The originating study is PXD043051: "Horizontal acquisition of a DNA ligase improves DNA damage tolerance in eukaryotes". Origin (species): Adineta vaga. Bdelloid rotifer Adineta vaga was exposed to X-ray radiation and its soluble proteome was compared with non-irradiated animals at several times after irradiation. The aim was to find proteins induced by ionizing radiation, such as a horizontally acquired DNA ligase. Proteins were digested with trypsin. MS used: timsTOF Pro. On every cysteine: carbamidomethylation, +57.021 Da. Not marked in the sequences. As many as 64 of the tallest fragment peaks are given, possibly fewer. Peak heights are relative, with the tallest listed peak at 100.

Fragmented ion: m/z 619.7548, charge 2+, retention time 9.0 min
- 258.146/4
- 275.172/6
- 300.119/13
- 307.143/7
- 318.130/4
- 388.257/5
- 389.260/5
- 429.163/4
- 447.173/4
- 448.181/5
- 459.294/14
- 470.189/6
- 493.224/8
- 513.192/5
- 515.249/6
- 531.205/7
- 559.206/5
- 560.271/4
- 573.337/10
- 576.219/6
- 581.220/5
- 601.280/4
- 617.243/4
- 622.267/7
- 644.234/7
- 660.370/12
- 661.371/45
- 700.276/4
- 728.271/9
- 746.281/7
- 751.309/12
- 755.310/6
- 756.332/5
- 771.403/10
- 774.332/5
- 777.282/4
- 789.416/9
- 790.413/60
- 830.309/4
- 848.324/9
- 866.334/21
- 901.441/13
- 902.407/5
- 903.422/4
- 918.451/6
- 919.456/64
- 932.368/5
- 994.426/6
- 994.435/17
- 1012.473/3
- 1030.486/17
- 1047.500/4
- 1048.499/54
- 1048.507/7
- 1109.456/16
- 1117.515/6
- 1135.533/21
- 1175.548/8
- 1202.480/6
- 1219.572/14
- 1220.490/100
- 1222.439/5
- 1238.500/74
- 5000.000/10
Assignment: EDKDEEWCK
Chance of being right: 99%
Molecular formula: C51H75N13O21S; Calculated monoisotopic mass: 1237.4921 Da; Precursor mass error: +2.4 ppm; Explained intensity: 24%
Ions assigned: 1238.500 prec, 866.334 y6, 1109.456 y8, 300.119 b5-H2O²⁺, 751.309 y5, 728.271 b6-H2O, 848.324 y6-H2O, 493.224 y3, 307.143 y2, 746.281 b6, 622.267 y4, 994.426 y7, 470.189 b4-H2O, 932.368 b7, 617.243 b5
Probably mixed in: TSEEESNALQK, 2+, precursor 618.29. Ions: 275.172 y2, 318.130 b3, 388.257 y3, 447.173 b4, 459.294 y4, 573.337 y5, 576.219 b5, 660.370 y6, 789.416 y7, 918.451 y8, 1047.500 y9